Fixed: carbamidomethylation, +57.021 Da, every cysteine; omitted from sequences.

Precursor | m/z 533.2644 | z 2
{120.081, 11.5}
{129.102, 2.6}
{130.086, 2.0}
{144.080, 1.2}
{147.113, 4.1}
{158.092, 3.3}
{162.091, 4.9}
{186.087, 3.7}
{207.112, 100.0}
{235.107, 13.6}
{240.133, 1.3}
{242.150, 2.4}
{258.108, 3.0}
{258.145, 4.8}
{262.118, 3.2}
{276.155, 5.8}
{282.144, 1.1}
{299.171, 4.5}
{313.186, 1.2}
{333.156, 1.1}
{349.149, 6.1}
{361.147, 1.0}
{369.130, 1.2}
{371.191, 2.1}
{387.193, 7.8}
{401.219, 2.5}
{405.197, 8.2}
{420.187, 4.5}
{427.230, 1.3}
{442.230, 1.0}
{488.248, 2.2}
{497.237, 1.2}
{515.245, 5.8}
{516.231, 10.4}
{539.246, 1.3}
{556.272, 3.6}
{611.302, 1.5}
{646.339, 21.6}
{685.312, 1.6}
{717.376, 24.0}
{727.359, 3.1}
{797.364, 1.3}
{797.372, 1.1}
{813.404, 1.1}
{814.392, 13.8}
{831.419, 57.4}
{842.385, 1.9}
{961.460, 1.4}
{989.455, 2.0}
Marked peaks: 207.112 (a2); 831.419 (y7); 717.376 (y6); 646.339 (y5); 814.392 (y7-NH3); 235.107 (b2); 120.081 (F immonium); 516.231 (y4-NH3); 405.197 (y3); 349.149 (b3); 276.155 (y2); 515.245 (y4-H2O); 258.145 (y2-H2O); 420.187 (b4); 299.171 (internal NAL); 147.113 (y1); 186.087 (internal NA); 158.092 (internal NA-CO); 262.118 (internal FN); 258.108 (internal QE); 129.102 (y1-H2O); 242.150 (internal LQ); 371.191 (internal LQE); 130.086 (y1-NH3); 961.460 (y8-NH3); 427.230 (internal NALQ); 313.186 (internal ALQ); 333.156 (internal FNA); 813.404 (y7-H2O); 442.230 (internal ALQE)
Best hit: SFNALQEEK, almost certain, 99%
Calculated mass: 1064.5138 Da
Precursor mass error: +0.4 ppm
Matched intensity: 89%

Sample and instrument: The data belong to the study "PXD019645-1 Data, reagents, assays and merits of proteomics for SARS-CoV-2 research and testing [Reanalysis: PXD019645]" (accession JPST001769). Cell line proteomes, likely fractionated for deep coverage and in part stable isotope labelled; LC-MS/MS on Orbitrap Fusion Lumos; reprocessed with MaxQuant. Protein digestion was performed with trypsin. The mass spectrometer was Orbitrap Fusion Lumos.